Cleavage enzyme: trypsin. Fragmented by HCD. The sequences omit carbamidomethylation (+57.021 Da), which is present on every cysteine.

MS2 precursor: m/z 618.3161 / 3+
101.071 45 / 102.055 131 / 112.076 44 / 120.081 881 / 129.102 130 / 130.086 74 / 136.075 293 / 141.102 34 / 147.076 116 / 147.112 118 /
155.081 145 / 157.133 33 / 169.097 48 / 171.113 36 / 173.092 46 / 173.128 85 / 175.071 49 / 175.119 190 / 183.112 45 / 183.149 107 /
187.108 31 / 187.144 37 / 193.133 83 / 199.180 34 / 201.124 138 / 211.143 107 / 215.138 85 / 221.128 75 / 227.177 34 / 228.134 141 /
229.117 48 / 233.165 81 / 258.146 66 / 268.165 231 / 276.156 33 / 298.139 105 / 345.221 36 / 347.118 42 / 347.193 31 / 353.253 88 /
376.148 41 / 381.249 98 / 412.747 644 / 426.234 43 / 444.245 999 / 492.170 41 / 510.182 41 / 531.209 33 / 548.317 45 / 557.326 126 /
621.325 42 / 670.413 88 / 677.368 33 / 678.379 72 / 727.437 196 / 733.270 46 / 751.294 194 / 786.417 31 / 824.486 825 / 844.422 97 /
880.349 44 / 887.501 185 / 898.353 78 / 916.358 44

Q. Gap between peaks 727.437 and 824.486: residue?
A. It works out to 97.049, which fits proline (P) (residue mass 97.053).

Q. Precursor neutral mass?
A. 1851.926 Da = 3 × (m/z − 1.00728).

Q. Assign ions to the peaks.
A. 444.245 is y4, 120.081 is immonium F, 824.486 is y8, 412.747 is y8 2+, 136.075 is immonium Y, 268.165 is internal LPG, 727.437 is y7, 751.294 is b8-H2O, 155.081 is internal PG, 102.055 is immonium E, 129.102 is y1-H2O, 557.326 is y5, 147.112 is y1, 147.076 is a2, 183.149 is internal LP-CO, 211.143 is internal LP, 298.139 is internal PAE, 381.249 is internal LPGL, 670.413 is y6, 898.353 is b9-H2O, 130.086 is y1-NH3, 258.146 is y2-H2O, 175.071 is b2, 169.097 is internal PA, 173.092 is internal AT, 916.358 is b9, 426.234 is y4-H2O, 347.118 is b4, 510.182 is b5, 492.170 is b5-H2O, 171.113 is internal GL, 141.102 is internal PA-CO, 199.180 is internal LI-CO, 227.177 is internal LI, 276.156 is y2, 347.193 is y3

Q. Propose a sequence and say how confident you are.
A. SSGDYSATFLPGLIPAEK - confident